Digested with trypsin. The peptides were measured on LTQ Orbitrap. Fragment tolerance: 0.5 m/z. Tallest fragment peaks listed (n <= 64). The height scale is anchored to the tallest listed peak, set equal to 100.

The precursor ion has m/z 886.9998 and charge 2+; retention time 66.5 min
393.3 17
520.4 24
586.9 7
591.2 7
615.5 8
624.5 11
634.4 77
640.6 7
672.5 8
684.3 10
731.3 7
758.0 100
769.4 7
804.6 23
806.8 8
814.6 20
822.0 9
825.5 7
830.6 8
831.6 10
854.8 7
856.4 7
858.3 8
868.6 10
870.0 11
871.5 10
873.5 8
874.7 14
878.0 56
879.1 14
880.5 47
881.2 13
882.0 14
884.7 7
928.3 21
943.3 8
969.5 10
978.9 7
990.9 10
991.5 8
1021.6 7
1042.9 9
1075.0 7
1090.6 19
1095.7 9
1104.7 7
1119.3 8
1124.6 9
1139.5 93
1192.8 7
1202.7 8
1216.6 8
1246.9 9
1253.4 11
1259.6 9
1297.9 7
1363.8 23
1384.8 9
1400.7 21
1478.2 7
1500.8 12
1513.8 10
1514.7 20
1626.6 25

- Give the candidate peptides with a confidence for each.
  (ac)-ASLGGLQNVSGINFLIK
Confidence: 99%
Also possible: none in contention

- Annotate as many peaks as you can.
  - 520.4: y(4)
- 634.4: y(5)
- 804.6: y(7)
- 1104.7: y(10)
- 830.6: y(16)++
- 969.5: b(10)
- 1139.5: b(12)
- 1253.4: b(13)
- 1400.7: b(14)
- 1513.8: b(15)
- 873.5: y(8)-H2O
- 1384.8: y(13)-H2O
- 878.0: precursor-H2O++

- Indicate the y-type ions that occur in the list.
  y4, y5, y7, y10 and y16.

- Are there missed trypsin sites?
  Zero.

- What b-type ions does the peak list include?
  b10, b12, b13, b14 and b15.